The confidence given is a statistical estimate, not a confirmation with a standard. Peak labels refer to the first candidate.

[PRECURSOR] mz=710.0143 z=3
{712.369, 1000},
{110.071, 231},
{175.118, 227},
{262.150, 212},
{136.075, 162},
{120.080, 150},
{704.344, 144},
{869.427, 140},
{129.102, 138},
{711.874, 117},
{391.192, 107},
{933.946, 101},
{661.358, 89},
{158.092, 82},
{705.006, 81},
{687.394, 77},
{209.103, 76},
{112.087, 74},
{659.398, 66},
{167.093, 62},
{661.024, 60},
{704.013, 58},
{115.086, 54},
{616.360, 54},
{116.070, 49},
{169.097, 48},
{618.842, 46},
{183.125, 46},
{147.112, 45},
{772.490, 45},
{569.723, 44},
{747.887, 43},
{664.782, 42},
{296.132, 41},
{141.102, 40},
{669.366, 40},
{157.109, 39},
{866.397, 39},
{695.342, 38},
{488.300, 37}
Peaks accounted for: [(175.12, "y1"), (262.15, "y2"), (391.19, "y3"), (664.78, "y10++"), (488.30, "b4"), (616.36, "b5"), (687.39, "b6"), (618.84, "b10++"), (747.89, "b12++"), (869.43, "b14++"), (933.95, "b15++"), (157.11, "y1-H2O"), (158.09, "y1-NH3"), (659.40, "a6"), (704.01, "prec-H2O+++"), (704.34, "prec-NH3+++"), (110.07, "immonium H"), (112.09, "immonium R-NH3"), (120.08, "immonium F")]
Top candidate: RAFLQAILEH(+57.02)EEQDESR
How sure: 0.50
Other possibilities: RAFLQAILE(+57.02)HEEQDESR (0.15)
These differ only in where the modification sits.
Observed mass: 2127.021 Da

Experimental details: Taxonomy: Homo sapiens. Sample conditions: strain: Expi293F; material: purified recombinant PBAF complex bound to acetylated nucleosome; treatment: DSS cross-linking with ADP-BeF3. Digestion was done with trypsin. Spectra were recorded on Q Exactive using HCD fragmentation.